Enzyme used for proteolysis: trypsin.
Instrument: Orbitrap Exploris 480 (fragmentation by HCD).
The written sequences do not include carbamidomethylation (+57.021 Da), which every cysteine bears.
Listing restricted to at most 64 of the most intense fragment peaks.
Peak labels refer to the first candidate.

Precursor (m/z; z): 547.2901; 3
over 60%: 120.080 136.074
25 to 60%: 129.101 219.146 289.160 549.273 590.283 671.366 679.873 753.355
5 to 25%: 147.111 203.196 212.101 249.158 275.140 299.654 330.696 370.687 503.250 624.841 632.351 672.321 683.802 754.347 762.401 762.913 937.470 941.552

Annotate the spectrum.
{"y2": 289.16, "y4": 503.25, "y5": 590.28, "y6": 753.36, "y8": 937.47, "b2": 212.10, "b6": 632.35, "immonium Y": 136.07}

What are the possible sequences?
NPLVAHAAIYSVDNR (prob. 0.99)

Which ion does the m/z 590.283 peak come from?
The peak at m/z 590.283 is assigned to y5, which represents the last 5 residues (SVDNR), charge 1+.

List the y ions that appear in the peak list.
y2, y4, y5, y6 and y8.

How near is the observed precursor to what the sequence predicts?
Since the calculated m/z is 547.2899, the error works out to +0.4 ppm.